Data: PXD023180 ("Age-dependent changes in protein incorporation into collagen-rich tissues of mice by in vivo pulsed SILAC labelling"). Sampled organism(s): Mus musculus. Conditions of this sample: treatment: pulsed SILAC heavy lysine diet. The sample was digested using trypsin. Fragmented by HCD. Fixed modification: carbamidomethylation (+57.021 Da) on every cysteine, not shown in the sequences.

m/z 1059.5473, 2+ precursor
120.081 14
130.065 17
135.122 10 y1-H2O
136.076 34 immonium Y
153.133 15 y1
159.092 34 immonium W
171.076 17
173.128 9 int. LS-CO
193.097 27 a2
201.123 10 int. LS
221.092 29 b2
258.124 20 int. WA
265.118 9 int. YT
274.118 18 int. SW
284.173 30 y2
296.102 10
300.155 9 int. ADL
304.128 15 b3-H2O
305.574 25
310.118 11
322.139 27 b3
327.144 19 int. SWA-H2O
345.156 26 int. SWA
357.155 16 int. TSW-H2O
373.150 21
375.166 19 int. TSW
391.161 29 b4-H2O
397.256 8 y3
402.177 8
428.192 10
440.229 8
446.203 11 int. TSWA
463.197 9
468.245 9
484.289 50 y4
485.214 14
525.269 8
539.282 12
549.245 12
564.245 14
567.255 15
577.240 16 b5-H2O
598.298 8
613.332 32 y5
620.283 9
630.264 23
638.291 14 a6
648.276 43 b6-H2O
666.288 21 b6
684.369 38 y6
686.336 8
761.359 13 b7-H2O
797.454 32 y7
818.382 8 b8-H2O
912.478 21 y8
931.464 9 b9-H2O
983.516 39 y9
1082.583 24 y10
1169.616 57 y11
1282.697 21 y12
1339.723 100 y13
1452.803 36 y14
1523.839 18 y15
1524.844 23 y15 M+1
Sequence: GYTSWAIGLSVADLAESIMK(+6)
Est. probability: 99%
Modified residues: a heavy SILAC label on K20
Monoisotopic mass: 2117.0810 Da
Precursor mass error: -0.5 ppm
Intensity explained: 79%
Bond coverage: 17 of 19
Protein match: L-lactate dehydrogenase A chain (Ldha, P06151)
Protein positions: 246-265
Residues the ladder does not order: G1-Y2, S4-W5